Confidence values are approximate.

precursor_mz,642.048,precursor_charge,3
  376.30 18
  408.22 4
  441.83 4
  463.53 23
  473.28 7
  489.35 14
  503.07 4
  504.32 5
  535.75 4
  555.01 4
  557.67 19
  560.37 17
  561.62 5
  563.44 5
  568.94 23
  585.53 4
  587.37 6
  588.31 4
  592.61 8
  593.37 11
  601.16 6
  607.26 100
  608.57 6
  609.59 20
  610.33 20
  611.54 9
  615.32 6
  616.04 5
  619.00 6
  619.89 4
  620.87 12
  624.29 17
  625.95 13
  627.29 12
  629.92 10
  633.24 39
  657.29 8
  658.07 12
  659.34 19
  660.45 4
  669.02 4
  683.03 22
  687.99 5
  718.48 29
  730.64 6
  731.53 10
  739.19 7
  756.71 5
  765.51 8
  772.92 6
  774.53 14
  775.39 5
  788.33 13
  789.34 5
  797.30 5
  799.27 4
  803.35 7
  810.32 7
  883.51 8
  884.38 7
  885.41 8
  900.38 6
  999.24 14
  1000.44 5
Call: [+229.1629]-LQAQETVHEVALK[+229.1629] 0.99
Modifications: a TMT 6/10/11-plex tag on the N-terminus and a TMT 6/10/11-plex tag on K13
Formula: C80[13C]8H148N20[15N]2O25
Monoisotopic mass: 1923.1195 Da
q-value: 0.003
Protein: Kinesin heavy chain isoform 5A (KIF5A, Q12840)
Location: 671-683
Organism: Homo sapiens
Neutral mass: 1923.122 Da
Labelled peaks:
- 633.24: b9(2+)
- 718.48: b11(2+) or y11-H2O(2+)
- 568.94: b8(2+)
- 463.53: y6(2+)
- 683.03: b10(2+) or y10-H2O(2+)
- 659.34: y4
- 376.30: y1
- 560.37: y3
- 624.29: b9-H2O(2+)
- 489.35: y2
- 788.33: y5
- 900.38: b6
- 563.44: y8(2+)
- 789.34: y5+i
- 799.27: b5
- 660.45: y4+i

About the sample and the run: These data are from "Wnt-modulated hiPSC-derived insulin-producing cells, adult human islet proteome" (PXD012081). The sample was prepared from Homo sapiens. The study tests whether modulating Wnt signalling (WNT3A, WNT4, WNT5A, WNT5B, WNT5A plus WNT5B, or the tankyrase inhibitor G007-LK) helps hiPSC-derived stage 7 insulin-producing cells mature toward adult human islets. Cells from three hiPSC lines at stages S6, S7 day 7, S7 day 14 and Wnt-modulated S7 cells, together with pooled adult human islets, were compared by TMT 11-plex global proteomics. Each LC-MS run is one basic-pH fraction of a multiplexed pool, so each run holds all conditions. Experimental condition: run type: fraction series; material: hiPSC-derived pancreatic endocrine cells and adult pancreatic islets (mixed in TMT pool); extract: basic pH reversed-phase peptide fraction. Digestion was done with trypsin. Fragment spectra were generated by CID and measured on Orbitrap Fusion. Fragments were measured at unit resolution, so match them within 0.5 m/z.